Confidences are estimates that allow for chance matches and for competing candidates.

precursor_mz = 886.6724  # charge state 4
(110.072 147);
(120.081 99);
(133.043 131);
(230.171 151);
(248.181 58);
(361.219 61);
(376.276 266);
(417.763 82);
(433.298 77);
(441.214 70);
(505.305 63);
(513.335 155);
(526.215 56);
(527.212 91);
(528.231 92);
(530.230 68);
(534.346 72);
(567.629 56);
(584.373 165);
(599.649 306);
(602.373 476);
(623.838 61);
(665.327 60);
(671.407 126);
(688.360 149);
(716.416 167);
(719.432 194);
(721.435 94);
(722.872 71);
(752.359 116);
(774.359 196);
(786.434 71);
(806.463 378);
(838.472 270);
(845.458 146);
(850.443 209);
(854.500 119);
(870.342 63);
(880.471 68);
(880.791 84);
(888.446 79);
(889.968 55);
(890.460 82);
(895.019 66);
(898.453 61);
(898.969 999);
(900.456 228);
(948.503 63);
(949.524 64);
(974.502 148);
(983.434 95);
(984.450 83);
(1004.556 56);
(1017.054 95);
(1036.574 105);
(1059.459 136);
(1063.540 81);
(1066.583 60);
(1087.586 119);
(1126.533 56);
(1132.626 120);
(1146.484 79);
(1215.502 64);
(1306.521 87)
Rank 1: (+229.16)-FQC(+57.02)SFC(+57.02)SC(+57.02)INDVPPQYFQHLDHTGK(+229.16)
Reliability: near certain
Alternative assignments: -
Modifications: a TMT 6/10/11-plex tag on the N-terminus, carbamidomethylation on C3, carbamidomethylation on C6, carbamidomethylation on C8 and a TMT 6/10/11-plex tag on K25
Elemental formula: C151[13C]8H233N39[15N]2O45S3
Monoisotopic mass: 3542.6575 Da
Precursor error: +0.8 ppm
Share of listed intensity explained: 41%
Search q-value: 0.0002
Observed mass: 3542.660 Da
Ion assignments: [(376.276, "y1"), (433.298, "y2"), (534.346, "y3"), (671.407, "y4"), (786.434, "y5"), (1036.574, "y7"), (850.443, "y12^2"), (898.969, "y13^2"), (599.649, "y13^3"), (948.503, "y14^2"), (665.327, "b3"), (752.359, "b4"), (1059.459, "b6"), (1146.484, "b7"), (1306.521, "b8"), (889.968, "y13-18^2"), (890.460, "y13-17^2"), (110.072, "immonium H"), (120.081, "immonium F"), (133.043, "immonium C(cam)"), (230.171, "whole tag")]

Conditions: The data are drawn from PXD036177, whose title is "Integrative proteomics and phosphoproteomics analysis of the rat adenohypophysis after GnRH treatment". The sample under study is from Rattus norvegicus. Sample details: material: adenohypophysis; multiplexed conditions: negative control and GnRH (gonadorelin) treated. The peptides result from digestion with trypsin. Instrument = Q Exactive HF; fragmentation = HCD.